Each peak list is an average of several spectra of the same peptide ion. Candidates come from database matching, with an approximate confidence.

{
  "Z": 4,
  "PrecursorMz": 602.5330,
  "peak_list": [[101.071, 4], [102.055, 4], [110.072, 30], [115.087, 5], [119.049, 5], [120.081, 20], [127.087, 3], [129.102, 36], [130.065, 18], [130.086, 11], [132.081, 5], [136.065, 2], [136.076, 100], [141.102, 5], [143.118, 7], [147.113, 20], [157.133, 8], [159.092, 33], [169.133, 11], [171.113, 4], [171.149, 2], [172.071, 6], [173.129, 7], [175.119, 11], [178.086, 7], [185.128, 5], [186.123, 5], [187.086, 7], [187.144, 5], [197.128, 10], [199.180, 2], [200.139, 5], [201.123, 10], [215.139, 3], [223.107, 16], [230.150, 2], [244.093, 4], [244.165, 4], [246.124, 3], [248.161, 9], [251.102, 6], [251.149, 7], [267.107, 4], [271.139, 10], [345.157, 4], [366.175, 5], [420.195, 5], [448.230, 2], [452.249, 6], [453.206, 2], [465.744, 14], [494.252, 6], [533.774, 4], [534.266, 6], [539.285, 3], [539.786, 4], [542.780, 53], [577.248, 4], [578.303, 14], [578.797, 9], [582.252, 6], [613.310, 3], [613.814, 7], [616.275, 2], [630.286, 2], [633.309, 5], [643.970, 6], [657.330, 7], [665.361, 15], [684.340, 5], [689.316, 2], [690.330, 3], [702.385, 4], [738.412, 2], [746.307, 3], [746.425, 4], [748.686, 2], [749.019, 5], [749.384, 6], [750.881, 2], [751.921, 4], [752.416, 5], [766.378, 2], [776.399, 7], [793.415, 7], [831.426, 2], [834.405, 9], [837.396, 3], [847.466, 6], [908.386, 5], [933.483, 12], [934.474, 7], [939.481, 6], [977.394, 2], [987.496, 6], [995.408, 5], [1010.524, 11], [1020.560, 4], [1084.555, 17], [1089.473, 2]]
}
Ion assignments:
101.071 → immonium Q
102.055 → immonium E
110.072 → immonium H
120.081 → immonium F
129.102 → y1-H2O
130.086 → y1-NH3
136.076 → immonium Y
147.113 → y1
159.092 → immonium W
223.107 → a2
230.150 → y2-H2O
248.161 → y2
251.102 → b2
251.149 → int(IH)
267.107 → int(HE)
271.139 → int(GGVG)
345.157 → int(SWA)
366.175 → int(DIH)
420.195 → int(PGHQ)
452.249 → y4
453.206 → int(SDIH)
465.744 → y9(2+)
494.252 → y10(2+)
533.774 → y11-H2O(2+)
534.266 → y11-NH3(2+)
542.780 → y11(2+)
578.303 → y12(2+)
578.797 → y12(2+) 13C
582.252 → b9-H2O(2+)
613.814 → y13(2+)
616.275 → b5
665.361 → y7
748.686 → y21(3+)
749.019 → y21(3+) 13C
776.399 → y8-NH3
793.415 → y8
908.386 → b7
977.394 → b8-H2O
987.496 → y10
995.408 → b8
1084.555 → y11
Rank 1: YSDIHEYSWAAPGHQGGVGFTK - 0.99
Mods: none
Chemical formula: C110H151N29O33
Calculated monoisotopic mass: 2406.1029 Da
Bond coverage: 15 of 21
From protein: Biodegradative arginine decarboxylase (adiA, P28629)
Organism: Escherichia coli

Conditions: This one is from Escherichia coli. Fragmentation technique: HCD.